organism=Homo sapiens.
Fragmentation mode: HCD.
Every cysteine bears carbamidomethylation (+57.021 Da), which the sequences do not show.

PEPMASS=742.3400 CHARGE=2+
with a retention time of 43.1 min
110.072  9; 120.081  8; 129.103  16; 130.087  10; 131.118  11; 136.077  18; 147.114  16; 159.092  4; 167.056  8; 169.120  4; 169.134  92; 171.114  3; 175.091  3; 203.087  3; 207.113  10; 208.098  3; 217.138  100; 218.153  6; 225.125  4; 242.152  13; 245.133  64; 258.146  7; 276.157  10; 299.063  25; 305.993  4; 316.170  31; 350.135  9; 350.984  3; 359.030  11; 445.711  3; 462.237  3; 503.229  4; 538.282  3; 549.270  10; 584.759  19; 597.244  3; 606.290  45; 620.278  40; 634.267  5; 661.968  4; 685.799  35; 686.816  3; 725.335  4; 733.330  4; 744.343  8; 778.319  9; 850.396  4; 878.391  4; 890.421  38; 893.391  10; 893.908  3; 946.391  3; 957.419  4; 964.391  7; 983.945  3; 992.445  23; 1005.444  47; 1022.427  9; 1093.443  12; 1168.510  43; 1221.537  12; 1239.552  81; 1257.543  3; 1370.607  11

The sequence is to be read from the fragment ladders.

The precursor appears at m/z 742.3400 with charge 2+; its neutral mass is 1482.665 Da.

For the y series, read from the C-terminus and start from water plus a proton (19.018):
y1 147.114: +128.096 = K
y2 276.157: +129.043 = E
y3 462.237: +186.080 = W
y4 549.270: +87.033 = S
y5 606.290: +57.020 = G
y7 890.421: +284.131 = a gap that may be F + H (this step gives no order)
y8 1005.444: +115.023 = D
y9 1168.510: +163.066 = Y
y10 1239.552: +71.042 = A
What is left from the last y ion to MH+: 244.12 = a gap that may be F + P, or L/I + M (this step gives no order)

b series read N-terminus first; origin at a proton (1.007):
b2 245.133: +244.126 = a gap that may be F + P, or L/I + M (this step gives no order)
b3 316.170: +71.037 = A
b(n) 878.391: +562.221 = a gap of unknown composition

So far the sequence reads {244.126}AYD{284.131}GSWEK, with masses in place of the unread parts.

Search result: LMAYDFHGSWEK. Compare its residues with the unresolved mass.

- LM: calculated 244.125, observed 244.126
- FH: calculated 284.127, observed 284.131
Peptide mass: 1482.660 Da (calculated).

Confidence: 99%
What each peak is:
y1	147.114
y2	276.157
y3	462.237
y4	549.270
y5	606.290
y7	890.421
y7++	445.711
y8	1005.444
y8++	503.229
y9	1168.510
y9++	584.759
y10	1239.552
y10++	620.278
y11++	685.799
b2	245.133
b3	316.170
b7	878.391
y1-H2O	129.103
y1-NH3	130.087
y2-H2O	258.146
y6-H2O	725.335
y10-H2O	1221.537
a2	217.138
a7	850.396
parent-H2O++	733.330
internal MA-CO	175.091
internal MA	203.087
internal AYD	350.135
H immonium	110.072
F immonium	120.081
Y immonium	136.077
W immonium	159.092